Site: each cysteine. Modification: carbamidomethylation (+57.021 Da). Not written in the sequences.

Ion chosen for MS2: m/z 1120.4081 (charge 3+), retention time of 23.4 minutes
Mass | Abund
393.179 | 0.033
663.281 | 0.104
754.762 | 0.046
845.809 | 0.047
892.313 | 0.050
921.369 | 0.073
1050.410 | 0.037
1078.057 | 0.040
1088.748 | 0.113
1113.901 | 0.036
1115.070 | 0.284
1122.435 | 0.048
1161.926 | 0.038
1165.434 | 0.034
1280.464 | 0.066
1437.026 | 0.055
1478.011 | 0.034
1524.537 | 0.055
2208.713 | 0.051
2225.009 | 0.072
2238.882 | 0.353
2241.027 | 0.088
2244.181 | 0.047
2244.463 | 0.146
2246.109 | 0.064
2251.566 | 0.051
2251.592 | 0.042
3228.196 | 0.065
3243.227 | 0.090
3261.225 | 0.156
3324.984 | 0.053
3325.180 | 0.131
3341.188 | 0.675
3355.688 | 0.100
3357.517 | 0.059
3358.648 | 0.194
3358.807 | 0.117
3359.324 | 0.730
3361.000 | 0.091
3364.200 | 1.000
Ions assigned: 663.28 = y5, 921.37 = y7, 1050.41 = y8, 1165.43 = y9, 1280.46 = y10, 1524.54 = y12, 1437.03 = y23^2, 1478.01 = b24^2
Possible identities:
* EPEMPGPREES(+79.97)EEEEDEDDEEEEEEEK - 90%
PTMs: phosphorylation on S11 | Formula: C129H192N31O70PS | Bonds covered: 8 of 26 | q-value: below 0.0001 | Protein: Protein DEK (DEK, P35659) | Species: Homo sapiens | Stretches of unproven order: E1-M4, P5-E15, D16-E17, E25-K27

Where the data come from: The sample originates from Homo sapiens. Conditions of this sample: strain: HEK293T; material: cell lysate; extract: TiO2 phosphopeptide enrichment. Digestion of the proteins employed trypsin.